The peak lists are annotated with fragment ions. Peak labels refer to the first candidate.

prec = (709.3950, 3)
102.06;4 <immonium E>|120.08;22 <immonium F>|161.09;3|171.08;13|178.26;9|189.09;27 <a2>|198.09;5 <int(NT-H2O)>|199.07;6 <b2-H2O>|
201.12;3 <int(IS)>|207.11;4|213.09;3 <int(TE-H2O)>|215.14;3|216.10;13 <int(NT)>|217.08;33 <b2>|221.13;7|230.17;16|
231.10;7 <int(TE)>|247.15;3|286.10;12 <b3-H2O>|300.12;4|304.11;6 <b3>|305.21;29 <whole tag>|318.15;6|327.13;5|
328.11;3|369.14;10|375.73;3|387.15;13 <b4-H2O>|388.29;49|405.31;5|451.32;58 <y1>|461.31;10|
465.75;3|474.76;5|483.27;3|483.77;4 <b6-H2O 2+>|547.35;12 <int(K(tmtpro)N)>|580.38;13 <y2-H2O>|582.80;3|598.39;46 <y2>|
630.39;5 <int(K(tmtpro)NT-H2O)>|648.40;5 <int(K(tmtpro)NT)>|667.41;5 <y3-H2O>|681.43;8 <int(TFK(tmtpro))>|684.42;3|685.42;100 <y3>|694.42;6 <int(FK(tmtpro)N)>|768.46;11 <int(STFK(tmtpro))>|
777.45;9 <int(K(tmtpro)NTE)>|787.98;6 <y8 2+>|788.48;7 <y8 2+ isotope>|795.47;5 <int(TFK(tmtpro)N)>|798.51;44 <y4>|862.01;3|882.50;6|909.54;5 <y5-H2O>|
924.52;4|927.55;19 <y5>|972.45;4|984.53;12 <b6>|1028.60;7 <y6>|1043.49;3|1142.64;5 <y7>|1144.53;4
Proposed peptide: SESTFK(tmtpro)NTEISFK(tmtpro)
Estimated confidence: high
PTMs: a TMTpro tag on K6 and a TMTpro tag on K13
Elemental formula: C83[13C]14H154N18[15N]4O30
Error: +3.7 ppm
Explained intensity: 75%
Measured neutral mass: 2125.163 Da
Order taken from the database: S1-E2, T4-F5

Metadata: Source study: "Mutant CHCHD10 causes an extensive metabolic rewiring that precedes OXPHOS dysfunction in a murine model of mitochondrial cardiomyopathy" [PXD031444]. Source species: Mus musculus. Sample conditions: material: heart. The protease here was trypsin. Instrument and fragmentation method: Orbitrap Fusion Lumos, HCD.